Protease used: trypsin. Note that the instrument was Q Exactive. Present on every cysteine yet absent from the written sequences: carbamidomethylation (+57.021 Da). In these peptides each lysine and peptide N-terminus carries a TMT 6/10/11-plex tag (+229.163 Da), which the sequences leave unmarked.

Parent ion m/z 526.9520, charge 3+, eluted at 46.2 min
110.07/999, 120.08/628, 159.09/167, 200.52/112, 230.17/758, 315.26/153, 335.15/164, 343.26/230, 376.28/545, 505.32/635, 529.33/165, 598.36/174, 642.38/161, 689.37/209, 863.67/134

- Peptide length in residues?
  Its length is 8 residues.

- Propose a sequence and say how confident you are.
  LWCTFHEK
Estimated probability: 99%

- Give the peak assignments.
  110.07 = imm. H | 120.08 = imm. F | 159.09 = imm. W | 230.17 = whole tag | 315.26 = a1 | 343.26 = b1 | 376.28 = y1 | 505.32 = y2 | 529.33 = b2 | 642.38 = y3 | 689.37 = b3

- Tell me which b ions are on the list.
  b1, b2 and b3.

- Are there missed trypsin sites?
  Missed cleavages: none.